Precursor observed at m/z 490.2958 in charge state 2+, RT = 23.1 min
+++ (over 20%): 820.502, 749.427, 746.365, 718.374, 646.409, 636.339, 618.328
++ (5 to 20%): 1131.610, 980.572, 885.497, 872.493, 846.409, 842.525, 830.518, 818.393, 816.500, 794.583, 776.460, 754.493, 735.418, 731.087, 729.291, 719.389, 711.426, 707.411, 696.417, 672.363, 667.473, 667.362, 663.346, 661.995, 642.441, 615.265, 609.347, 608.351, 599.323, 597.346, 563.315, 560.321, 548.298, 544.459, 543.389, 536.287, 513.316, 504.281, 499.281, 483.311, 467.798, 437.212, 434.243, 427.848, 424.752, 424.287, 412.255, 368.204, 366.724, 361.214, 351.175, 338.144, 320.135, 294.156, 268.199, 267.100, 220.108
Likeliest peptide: HEAVKAIVL
How sure: 99%
Modifications: none
Elemental formula: C45H78N12O12
Calculated mass: 978.5862 Da
Bond coverage: 7 of 8
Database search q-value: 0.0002
Protein: Probable phospholipid-transporting ATPase IIB (ATP9B, O43861)
Location: 542-550
Taxon: Homo sapiens
Observed mass: 978.577 Da
Residues the ladder does not order: K5-A6
Ion assignments: {"b2": 267.100, "b3-H2O": 320.135, "b3": 338.144, "b8^2": 424.752, "b4": 437.212, "y5": 543.389, "b5-NH3": 548.298, "a6": 608.351, "b6-H2O": 618.328, "b6": 636.339, "y6": 642.441, "b7": 749.427, "y8": 842.525}

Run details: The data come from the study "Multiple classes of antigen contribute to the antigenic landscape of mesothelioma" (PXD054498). Taxon: Homo sapiens. Experimental condition: material: pleural effusion cells; clinical group: epithelioid malignant pleural mesothelioma; extract: HLA class I peptides (W6/32 immunoprecipitation). Enzyme: none (no digestion step). The instrument in this experiment was Bruker Daltonics timsTOF series.